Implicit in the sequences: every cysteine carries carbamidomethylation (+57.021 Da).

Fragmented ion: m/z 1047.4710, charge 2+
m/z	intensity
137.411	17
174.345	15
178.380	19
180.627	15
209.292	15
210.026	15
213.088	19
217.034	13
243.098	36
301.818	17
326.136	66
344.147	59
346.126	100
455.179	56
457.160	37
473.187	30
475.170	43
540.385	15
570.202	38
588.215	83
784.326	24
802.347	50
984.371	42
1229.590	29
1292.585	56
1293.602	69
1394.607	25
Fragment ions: 243.098 b2 +(+42.01)-AE; 344.147 b3 +T; 473.187 b4 +E; 588.215 b5 +D; 802.347 b7 +IT; 326.136 b3-18; 455.179 b4-18; 570.202 b5-18; 346.126 internal TED; 475.170 internal ETED
ID: (+42.01)-AETEDITPLVCDNGSGM(+15.99)VK 0.90
Mods: acetylation on the N-terminus and oxidation on M17 | Precursor error: -0.9 ppm | Explained intensity: 56% | Bond coverage: 5 of 18

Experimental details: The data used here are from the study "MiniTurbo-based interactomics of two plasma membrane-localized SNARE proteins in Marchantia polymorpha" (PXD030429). Material from Marchantia polymorpha was analysed. The study sets up miniTurbo-based proximity biotin labelling in the liverwort Marchantia polymorpha, using the plasma membrane SNARE proteins MpSYP12A and MpSYP13B as baits. Streptavidin pulldowns are compared with a Myc co-immunoprecipitation approach to identify candidate interactors of each SNARE. Streptavidin or Myc-Trap pulldown, on-bead trypsin digestion, stage-tip desalting; nanoLC C18 (EASY-nLC) coupled to Q Exactive (Plus), DDA Top10/Top15 HCD. Enzymatic digestion was performed using trypsin. Note that the data were acquired on Q Exactive with HCD fragmentation.